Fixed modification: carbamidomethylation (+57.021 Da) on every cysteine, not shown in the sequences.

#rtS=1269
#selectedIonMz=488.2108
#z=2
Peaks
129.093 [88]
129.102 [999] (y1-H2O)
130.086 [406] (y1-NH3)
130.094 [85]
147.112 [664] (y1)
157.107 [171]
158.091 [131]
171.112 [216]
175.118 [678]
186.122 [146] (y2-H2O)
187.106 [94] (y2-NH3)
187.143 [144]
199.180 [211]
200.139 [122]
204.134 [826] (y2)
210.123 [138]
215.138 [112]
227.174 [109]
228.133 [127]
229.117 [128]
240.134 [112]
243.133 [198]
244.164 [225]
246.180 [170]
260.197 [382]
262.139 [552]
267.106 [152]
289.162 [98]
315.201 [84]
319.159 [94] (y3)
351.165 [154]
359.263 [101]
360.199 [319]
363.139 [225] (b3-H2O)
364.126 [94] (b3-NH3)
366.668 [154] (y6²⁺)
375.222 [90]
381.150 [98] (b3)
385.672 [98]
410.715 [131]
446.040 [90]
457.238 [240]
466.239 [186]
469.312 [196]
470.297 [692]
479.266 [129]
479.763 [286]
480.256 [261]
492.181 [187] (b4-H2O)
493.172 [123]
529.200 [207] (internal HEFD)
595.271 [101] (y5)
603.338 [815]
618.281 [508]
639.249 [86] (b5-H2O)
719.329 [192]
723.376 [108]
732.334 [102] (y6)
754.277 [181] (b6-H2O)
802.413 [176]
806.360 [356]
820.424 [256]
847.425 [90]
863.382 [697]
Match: ENHEFDGK
Conf.: 0.99
Modifications: none; Formula: C41H58N12O16; Theoretical neutral mass: 974.4094 Da; Precursor mass error: -2.4 ppm; Bond coverage: 5 of 7; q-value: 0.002; Observed mass: 974.407 Da

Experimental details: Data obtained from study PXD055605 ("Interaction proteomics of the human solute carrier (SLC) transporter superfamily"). The sample derives from Homo sapiens. Recorded for this sample: strain: HEK 293 Jump In T-REx; material: cells; genotype: overexpression of strep-HA-tagged SLC15A3; treatment: doxycycline induction; dose: 1 µg/mL doxycycline; time: 24 h induction; medium: high-glucose DMEM with 10% FBS; extract: StrepTactin affinity purification. Proteins were digested with trypsin. Spectra were recorded on Q Exactive using HCD fragmentation.